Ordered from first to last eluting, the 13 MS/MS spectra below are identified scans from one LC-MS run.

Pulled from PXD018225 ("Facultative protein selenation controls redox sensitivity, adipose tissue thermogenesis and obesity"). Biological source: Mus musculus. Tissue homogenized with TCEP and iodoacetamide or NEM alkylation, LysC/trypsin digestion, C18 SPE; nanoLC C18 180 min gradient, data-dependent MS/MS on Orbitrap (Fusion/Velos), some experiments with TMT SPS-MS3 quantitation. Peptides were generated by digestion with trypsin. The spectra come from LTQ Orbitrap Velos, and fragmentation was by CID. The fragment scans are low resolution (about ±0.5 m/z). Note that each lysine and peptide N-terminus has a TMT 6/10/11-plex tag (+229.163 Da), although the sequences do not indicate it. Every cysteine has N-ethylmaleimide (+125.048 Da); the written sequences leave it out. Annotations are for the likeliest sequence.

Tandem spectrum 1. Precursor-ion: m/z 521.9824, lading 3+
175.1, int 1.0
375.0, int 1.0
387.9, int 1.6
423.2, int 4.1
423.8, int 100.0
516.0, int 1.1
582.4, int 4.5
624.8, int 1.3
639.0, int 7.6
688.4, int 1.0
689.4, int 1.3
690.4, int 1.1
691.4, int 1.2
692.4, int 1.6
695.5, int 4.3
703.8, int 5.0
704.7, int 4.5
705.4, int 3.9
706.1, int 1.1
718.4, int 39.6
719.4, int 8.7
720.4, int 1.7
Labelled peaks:
423.8 b4++
582.4 b7++
639.0 b8++
695.5 b9++
718.4 y6
719.4 y6 13C
Possible identities:
1. GKSDPYGIIR, 90%
Residues the ladder does not order: G1-D4, P5-G7

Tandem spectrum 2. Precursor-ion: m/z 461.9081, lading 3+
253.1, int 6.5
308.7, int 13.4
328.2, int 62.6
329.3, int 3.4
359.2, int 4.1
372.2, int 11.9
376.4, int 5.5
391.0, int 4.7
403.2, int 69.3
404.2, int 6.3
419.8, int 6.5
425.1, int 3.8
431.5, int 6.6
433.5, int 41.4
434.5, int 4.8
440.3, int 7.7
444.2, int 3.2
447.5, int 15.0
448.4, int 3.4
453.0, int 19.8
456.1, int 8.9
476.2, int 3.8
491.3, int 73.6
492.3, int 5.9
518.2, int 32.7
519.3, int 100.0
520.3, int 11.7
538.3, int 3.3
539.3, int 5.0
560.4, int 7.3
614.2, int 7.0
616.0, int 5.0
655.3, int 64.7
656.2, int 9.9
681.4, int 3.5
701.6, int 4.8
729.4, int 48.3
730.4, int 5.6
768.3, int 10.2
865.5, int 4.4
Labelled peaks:
308.7 b4++
328.2 y4++
372.2 b2
403.2 y2
404.2 y2 13C
433.5 y6++
456.1 precursor-H2O+++
491.3 a3 or b7++
518.2 y3
519.3 b3
520.3 b3 13C
655.3 y4
656.2 y4 13C
729.4 b5
730.4 b5 13C
768.3 y5
865.5 y6
Possible identities:
1. AAFPLHDCR, 99%
Residues the ladder does not order: A1-A2, C8-R9

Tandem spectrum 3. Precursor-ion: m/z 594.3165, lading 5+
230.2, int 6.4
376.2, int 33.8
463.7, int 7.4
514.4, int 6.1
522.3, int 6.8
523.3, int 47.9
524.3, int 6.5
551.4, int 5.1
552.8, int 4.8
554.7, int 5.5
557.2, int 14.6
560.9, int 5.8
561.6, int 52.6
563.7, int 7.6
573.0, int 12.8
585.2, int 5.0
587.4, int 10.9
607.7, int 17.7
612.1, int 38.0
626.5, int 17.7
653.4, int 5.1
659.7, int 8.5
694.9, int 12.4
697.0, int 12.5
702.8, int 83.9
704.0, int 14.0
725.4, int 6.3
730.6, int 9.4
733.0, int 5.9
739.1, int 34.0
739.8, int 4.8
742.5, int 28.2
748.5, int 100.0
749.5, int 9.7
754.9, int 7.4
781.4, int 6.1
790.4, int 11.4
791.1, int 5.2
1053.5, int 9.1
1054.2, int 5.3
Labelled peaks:
376.2 y1
463.7 y9+++
522.3 b2
523.3 y2
524.3 y2 13C
561.6 b5++
573.0 b11+++
626.5 y8++
659.7 b13+++
694.9 y9++
702.8 b14+++
725.4 y4
730.6 y10++
748.5 b15+++
754.9 b9++
790.4 b10++
1053.5 b14++
Possible identities:
1. YENEKNNGTAHFLEHMAFK, 99%
Residues the ladder does not order: Y1-E2, N3-K5, N6-T9, F12-L13, M16-A17

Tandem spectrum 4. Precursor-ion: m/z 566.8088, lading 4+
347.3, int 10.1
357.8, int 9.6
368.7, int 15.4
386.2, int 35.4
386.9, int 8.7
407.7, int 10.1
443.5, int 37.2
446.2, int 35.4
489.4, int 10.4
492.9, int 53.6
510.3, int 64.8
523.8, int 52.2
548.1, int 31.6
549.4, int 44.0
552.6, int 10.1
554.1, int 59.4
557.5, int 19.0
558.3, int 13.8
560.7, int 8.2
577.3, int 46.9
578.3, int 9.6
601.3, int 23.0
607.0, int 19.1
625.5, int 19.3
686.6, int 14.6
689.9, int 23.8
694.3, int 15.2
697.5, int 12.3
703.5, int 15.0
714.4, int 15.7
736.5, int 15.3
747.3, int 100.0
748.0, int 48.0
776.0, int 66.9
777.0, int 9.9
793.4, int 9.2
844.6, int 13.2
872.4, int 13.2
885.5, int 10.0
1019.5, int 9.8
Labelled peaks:
347.3 y3
357.8 y6++
386.2 y7++
443.5 y8++
446.2 y4
577.3 y5
578.3 y5 13C
625.5 b6++
686.6 y10++
689.9 b7++
694.3 b3
697.5 b14+++ or y6-NH3
714.4 y6
736.5 y11++
747.3 b8++
776.0 b9++
793.4 b4
844.6 b10++
Possible identities:
1. FWMVVKEDGHMVTAR, 99%
Residues the ladder does not order: F1-M3, T13-R15

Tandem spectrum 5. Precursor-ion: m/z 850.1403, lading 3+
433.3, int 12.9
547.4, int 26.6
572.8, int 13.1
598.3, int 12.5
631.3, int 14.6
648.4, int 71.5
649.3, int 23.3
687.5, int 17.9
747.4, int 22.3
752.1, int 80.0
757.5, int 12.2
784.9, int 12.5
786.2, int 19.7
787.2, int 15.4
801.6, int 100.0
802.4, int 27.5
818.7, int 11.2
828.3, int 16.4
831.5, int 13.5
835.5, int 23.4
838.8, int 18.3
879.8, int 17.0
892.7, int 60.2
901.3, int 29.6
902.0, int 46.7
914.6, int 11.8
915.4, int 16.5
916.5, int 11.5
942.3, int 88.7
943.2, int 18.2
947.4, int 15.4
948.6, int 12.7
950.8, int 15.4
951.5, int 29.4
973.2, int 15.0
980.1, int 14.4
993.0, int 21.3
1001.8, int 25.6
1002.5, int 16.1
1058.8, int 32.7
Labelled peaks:
433.3 y2
547.4 y3
598.3 b3
631.3 y4-NH3
648.4 y4
649.3 y4 13C
687.5 b10++
747.4 y5
752.1 b11++
801.6 b12++
831.5 y6-NH3
902.0 b14++
915.4 b6
916.5 b6 13C
947.4 y7
951.5 b15++
1001.8 b16++
1002.5 b7
1058.8 b17++
Possible identities:
1. RPDFAVSGQWEVVTVTNGK, 99%
Residues the ladder does not order: R1-D3, F4-V6, G8-W10, V13-T14, G18-K19

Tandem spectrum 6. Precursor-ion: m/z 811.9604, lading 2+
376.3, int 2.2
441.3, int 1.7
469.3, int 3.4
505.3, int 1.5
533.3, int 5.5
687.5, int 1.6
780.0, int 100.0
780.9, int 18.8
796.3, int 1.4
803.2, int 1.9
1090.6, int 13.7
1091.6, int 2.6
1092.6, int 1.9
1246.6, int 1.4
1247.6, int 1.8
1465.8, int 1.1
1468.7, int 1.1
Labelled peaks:
376.3 y1
505.3 a3
533.3 b3
1090.6 y6
1091.6 y6 13C
1247.6 b8
Possible identities:
1. M(ox)GVPYCIIK, 90%
Residues the ladder does not order: M1-V3, P4-I8

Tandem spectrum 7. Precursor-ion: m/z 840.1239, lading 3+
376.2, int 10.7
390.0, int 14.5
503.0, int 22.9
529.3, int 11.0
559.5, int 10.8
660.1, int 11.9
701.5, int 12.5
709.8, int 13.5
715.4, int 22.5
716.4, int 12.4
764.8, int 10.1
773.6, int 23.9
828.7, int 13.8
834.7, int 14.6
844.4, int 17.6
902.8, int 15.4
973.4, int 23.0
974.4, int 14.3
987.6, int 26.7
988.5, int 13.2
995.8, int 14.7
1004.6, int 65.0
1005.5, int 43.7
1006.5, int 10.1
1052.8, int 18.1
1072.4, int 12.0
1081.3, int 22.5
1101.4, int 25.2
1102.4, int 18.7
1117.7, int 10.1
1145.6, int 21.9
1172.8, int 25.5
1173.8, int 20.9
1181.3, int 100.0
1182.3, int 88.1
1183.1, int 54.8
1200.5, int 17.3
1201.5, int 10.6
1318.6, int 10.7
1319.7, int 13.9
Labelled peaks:
376.2 y1
390.0 y4++
503.0 y6++
529.3 b3
559.5 y7++
660.1 y9++
701.5 b10++
709.8 y10++
715.4 b4
716.4 b4 13C
773.6 y11++
844.4 b5
902.8 y13++
973.4 b6
974.4 b6 13C
987.6 y6-NH3
988.5 y6-NH3 13C
995.8 y14++
1004.6 y6
1005.5 y6 13C
1052.8 y15++
1072.4 b16++
1101.4 b7
1102.4 b7 13C
1117.7 y7
1200.5 b8
1201.5 b8 13C
1318.6 y9
Possible identities:
1. GQNWEEQVNSLPEVFRK, 99%
Residues the ladder does not order: G1-Q2, N9-S10, P12-E13, V14-R16

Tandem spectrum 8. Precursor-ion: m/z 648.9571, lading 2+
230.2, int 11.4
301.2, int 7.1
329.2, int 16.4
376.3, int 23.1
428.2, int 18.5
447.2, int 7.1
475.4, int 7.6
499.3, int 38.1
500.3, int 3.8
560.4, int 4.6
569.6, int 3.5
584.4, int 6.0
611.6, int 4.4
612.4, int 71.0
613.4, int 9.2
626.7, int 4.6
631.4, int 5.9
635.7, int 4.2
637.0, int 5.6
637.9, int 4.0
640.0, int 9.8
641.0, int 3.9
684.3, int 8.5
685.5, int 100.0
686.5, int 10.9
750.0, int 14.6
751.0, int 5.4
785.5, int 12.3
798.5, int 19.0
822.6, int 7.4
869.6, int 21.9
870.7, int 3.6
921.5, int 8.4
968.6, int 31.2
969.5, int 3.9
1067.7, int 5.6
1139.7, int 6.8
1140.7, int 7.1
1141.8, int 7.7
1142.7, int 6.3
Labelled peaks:
301.2 a1
329.2 b1
376.3 y1
428.2 b2
475.4 y2
499.3 b3
500.3 b3 13C
584.4 a4
612.4 b4
613.4 b4 13C
640.0 precursor-H2O++
685.5 y4
686.5 y4 13C
798.5 y5
822.6 b6
869.6 y6
870.7 y6 13C
921.5 b7
968.6 y7
969.5 y7 13C
Possible identities:
1. VVALPLVK, 99%
Residues the ladder does not order: P5-L6

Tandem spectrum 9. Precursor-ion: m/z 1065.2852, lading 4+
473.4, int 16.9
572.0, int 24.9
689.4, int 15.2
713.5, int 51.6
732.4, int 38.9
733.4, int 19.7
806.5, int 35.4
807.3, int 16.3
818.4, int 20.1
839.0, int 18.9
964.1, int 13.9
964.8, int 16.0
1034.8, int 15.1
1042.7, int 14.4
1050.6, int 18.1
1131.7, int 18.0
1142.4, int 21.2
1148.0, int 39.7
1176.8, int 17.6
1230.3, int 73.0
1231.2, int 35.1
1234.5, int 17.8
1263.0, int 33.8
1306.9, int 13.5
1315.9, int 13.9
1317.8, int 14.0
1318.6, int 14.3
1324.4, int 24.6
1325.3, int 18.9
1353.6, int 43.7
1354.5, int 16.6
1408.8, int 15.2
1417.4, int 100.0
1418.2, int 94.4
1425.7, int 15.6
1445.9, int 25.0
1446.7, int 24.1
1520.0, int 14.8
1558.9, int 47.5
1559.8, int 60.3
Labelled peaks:
473.4 y2
572.0 y8++
689.4 y4
713.5 y11++
732.4 b4
733.4 b4 13C
806.5 b12++
818.4 y5
1230.3 y21++
1317.8 b22++
1324.4 y23++
1353.6 b23++
1417.4 b24++
1425.7 y11
1445.9 y25++ or b25++
1558.9 b27++
Possible identities:
1. YEPIPFSASM(ox)NESTPTGITDHIAQGPEPNLEESPK, 90%
Residues the ladder does not order: Y1-I4, P5-E12, S13-T14, P15-I22, G25-E27, P28-L30, E32-S33, P34-K35

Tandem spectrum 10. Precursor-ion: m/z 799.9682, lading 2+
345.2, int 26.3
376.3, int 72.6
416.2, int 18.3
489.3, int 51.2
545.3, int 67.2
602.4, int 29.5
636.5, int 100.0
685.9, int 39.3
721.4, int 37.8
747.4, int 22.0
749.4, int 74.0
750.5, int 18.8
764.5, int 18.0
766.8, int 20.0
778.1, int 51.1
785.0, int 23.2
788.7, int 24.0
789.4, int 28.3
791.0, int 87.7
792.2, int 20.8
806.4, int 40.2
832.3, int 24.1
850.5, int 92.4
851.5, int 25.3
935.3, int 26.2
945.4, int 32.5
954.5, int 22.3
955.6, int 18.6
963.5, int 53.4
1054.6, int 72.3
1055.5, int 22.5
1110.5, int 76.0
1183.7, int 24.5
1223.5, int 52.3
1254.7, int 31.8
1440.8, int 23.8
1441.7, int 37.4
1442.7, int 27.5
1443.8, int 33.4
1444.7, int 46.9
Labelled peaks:
345.2 b1
376.3 y1
416.2 b2
489.3 y2
545.3 b3
602.4 b4
636.5 y3
749.4 b5
750.5 b5 13C
791.0 precursor-H2O++
832.3 b6-H2O
850.5 y5
851.5 y5 13C
963.5 b7
1054.6 y7
1055.5 y7 13C
1110.5 b8
1183.7 y8
1223.5 b9
1254.7 y9
Possible identities:
1. DAEGFTIFIK, 99%
Residues the ladder does not order: T6-I7

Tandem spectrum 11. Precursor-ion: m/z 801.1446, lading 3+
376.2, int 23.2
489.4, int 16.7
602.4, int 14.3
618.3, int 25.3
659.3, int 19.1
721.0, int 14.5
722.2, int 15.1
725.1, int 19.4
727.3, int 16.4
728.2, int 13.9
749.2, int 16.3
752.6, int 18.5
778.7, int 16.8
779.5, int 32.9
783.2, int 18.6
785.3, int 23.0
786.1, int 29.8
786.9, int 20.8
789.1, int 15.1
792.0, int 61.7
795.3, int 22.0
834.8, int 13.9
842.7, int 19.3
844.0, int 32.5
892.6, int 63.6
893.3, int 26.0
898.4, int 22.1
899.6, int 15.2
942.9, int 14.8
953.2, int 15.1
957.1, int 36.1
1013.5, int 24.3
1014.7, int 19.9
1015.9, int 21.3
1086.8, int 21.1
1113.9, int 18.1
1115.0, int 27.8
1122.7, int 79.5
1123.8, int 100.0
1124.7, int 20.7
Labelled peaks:
376.2 y1
489.4 y2
602.4 y6++
618.3 y3
659.3 y7++
752.6 y8++
785.3 b5
795.3 precursor-H2O+++
834.8 b10++
892.6 b11++
898.4 b6
899.6 b6 13C
957.1 b12++
1013.5 b13++
Possible identities:
1. AQNELIWNIKDELK, 99%
Residues the ladder does not order: A1-L5, I9-K10

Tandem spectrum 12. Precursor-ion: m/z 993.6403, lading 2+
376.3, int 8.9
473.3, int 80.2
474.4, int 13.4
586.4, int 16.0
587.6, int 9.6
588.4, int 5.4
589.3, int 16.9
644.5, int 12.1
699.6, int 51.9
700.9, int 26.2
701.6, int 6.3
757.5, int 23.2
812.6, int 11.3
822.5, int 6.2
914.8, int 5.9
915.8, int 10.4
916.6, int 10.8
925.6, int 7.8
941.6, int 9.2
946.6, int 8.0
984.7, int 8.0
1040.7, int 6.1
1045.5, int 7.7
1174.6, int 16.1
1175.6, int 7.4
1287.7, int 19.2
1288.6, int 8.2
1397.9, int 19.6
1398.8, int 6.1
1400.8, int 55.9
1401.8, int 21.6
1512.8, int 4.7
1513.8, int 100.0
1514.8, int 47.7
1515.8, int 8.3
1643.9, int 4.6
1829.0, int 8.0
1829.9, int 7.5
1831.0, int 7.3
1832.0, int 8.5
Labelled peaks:
376.3 y1
473.3 y2
586.4 y3
589.3 b3
644.5 b7++
699.6 y4 or y8++
700.9 b8++
757.5 b9++ or y9++
812.6 y5
822.5 y10++
941.6 y6
946.6 b4
984.7 precursor-H2O++
1040.7 y7
1045.5 b5
1174.6 b6
1175.6 b6 13C
1287.7 b7
1288.6 b7 13C
1397.9 y8
1398.8 y8 13C
1400.8 b8
1401.8 b8 13C
1512.8 y9
1513.8 b9
1514.8 b9 13C
1643.9 y10
Possible identities:
1. LMDKVELLLPK, 99%
Residues the ladder does not order: none

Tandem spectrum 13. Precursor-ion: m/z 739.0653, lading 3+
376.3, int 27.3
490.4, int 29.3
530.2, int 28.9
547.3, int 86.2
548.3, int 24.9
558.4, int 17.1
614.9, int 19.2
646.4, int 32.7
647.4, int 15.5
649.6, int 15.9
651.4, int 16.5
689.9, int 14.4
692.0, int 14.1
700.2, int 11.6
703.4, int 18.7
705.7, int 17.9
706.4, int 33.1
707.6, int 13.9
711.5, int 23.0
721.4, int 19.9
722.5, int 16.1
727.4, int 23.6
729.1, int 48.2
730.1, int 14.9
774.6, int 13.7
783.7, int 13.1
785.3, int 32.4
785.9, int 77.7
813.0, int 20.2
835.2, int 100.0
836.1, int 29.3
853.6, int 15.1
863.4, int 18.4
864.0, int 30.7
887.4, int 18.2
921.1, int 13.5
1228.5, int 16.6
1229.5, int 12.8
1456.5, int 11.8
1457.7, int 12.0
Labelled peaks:
376.3 y1
490.4 y2
530.2 y3-NH3
547.3 y3
548.3 y3 13C
558.4 b7++
614.9 b8++
646.4 y4
647.4 y4 13C
721.4 y9++
729.1 b9++
785.3 b10++
785.9 y10++
835.2 b11++
863.4 b12++
887.4 b6
1228.5 b8
1229.5 b8 13C
1456.5 b9
1457.7 b9 13C
Possible identities:
1. MLGNEICLCIVGNK, 99%
Residues the ladder does not order: M1-N4